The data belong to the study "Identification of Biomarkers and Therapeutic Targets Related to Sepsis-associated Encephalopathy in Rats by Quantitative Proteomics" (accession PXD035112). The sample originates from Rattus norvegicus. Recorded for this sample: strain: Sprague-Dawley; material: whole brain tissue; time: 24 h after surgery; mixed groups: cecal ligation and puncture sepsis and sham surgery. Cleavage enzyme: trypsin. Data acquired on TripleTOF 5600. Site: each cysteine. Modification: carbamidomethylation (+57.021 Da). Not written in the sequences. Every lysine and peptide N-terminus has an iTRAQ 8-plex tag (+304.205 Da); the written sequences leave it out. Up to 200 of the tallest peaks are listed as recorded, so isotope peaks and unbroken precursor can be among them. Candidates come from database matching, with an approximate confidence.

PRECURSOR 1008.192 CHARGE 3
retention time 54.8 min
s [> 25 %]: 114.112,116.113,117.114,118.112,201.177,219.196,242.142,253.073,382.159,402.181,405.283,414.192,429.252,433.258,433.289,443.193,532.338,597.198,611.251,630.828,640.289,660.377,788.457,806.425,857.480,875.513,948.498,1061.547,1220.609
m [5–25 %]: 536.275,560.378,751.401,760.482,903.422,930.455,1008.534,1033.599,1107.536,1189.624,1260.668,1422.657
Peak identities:
mz,ion
806.425,y7
1220.609,y11
1422.657,y13
532.338,b2
788.457,b4
948.498,b5
1189.624,b7
1260.668,b8
903.422,y8-H2O
405.283,a1
402.181,QCL internal
114.112,tag reporter
116.113,tag reporter
117.114,tag reporter
118.112,tag reporter
Proposed peptide: QVQQCLQAAGLVSDLDADCGLTLSR - 90%
Chemical formula: C118[13C]7H212N37[15N]O44S2; Calculated mass: 3021.5166 Da; Share of listed intensity explained: 39%; Bond coverage: 8 of 24; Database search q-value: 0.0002; Precursor neutral mass: 3021.554 Da